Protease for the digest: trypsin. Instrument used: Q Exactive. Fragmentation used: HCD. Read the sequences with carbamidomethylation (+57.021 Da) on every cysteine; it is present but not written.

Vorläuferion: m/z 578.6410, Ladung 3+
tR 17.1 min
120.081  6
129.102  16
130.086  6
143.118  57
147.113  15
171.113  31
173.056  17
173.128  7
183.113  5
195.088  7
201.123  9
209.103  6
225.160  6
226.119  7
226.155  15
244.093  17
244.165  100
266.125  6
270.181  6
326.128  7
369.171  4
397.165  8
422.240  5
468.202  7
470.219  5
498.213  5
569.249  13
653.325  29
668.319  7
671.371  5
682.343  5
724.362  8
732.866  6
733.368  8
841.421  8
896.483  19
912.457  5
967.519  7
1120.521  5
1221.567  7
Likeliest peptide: GIVTAMGHAPQAGLADPK
Certainty: 90%
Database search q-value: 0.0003
Order not shown by the fragments: G1-I2, A5-H8, P10-Q11, A12-D16
Marked peaks: 129.102 y1-H2O, 130.086 y1-NH3, 143.118 a2, 147.113 y1, 171.113 b2, 173.128 internal VT-CO, 183.113 internal VT-H2O, 195.088 internal GH, 201.123 internal VT, 209.103 internal HA, 226.119 internal PQ, 226.155 y2-H2O, 244.165 y2, 266.125 internal GHA, 270.181 b3, 326.128 internal MGH, 397.165 internal AMGH, 671.371 y7, 682.343 y14^2, 732.866 y15^2, 733.368 y15^2 isotope, 896.483 y9, 967.519 y10